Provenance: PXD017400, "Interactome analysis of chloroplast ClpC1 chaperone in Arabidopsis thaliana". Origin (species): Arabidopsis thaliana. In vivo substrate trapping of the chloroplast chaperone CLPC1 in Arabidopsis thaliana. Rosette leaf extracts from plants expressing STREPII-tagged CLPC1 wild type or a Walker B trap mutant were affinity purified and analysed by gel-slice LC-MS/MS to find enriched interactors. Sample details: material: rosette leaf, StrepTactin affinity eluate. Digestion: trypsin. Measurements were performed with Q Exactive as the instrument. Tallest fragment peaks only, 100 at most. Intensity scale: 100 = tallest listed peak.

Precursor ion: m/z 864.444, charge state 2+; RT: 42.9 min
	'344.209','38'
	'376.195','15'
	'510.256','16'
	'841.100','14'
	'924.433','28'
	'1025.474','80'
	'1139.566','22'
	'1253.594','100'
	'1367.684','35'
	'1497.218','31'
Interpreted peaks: y4 510.256, y8 924.433, y9 1025.474, y11 1253.594
Potential peptides:
1) LTFLDLTGEDLYEAK, probability 90%
PTMs: none
Elemental formula: C79H122N16O27
Explained intensity: 59%
Backbone bonds with an ion: 4 of 14
Protein match: Protein ECERIFERUM 26 (CER26, Q9SVM9)
Taxon: Arabidopsis thaliana
Neutral mass: 1726.873 Da